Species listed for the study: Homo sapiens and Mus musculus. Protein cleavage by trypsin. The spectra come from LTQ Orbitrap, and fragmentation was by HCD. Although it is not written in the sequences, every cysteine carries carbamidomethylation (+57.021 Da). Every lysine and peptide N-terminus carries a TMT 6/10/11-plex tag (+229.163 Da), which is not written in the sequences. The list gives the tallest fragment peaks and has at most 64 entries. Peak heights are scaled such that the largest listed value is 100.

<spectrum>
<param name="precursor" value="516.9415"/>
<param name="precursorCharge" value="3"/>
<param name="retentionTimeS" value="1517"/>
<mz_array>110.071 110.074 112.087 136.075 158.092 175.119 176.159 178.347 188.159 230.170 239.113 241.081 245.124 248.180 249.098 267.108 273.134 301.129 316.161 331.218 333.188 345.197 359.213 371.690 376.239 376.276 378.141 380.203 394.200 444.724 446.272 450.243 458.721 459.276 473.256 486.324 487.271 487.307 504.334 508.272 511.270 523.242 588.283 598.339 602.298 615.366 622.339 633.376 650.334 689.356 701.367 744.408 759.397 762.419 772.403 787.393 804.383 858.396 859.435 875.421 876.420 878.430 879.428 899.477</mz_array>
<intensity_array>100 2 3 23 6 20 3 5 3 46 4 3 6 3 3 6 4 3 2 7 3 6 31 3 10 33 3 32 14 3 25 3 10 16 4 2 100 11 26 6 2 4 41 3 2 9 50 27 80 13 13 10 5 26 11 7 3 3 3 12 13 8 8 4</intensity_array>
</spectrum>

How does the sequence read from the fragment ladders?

The uncharged mass of the precursor at m/z 516.9415 (3+) is 1547.803 Da.

y series, C-terminal residue first, counted from water plus a proton (19.018):
y1 376.276: +357.258 = K(+229.16)
y2 504.334: +128.058 = Q
y3 633.376: +129.042 = E
y4 762.419: +129.043 = E
y5 899.477: +137.058 = H
Step from the last y ion to MH+: 649.33 = an open gap

b fragments, read from the N-terminus, starting with one proton (1.007):
b1 359.213: +358.206 = E with the terminal +229.16
b2 487.271: +128.058 = Q
b3 650.334: +163.063 = Y
b4 787.393: +137.059 = H

The peptide that matches is EQYHEEQK, with a calculated mass of 1547.799 Da.

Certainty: almost certain, 99%
Peaks accounted for: [(376.276, "y1"), (504.334, "y2"), (633.376, "y3"), (762.419, "y4"), (899.477, "y5"), (450.243, "y5(2+)"), (359.213, "b1"), (487.271, "b2"), (650.334, "b3"), (787.393, "b4"), (394.200, "b4(2+)"), (458.721, "b5(2+)"), (523.242, "b6(2+)"), (486.324, "y2-18"), (487.307, "y2-17"), (615.366, "y3-18"), (744.408, "y4-18"), (331.218, "a1"), (459.276, "a2"), (622.339, "a3"), (759.397, "a4"), (239.113, "internal HE-28"), (249.098, "internal HE-18"), (267.108, "internal HE"), (273.134, "internal YH-28"), (301.129, "internal YH"), (110.071, "imm H"), (136.075, "imm Y"), (230.170, "whole tag")]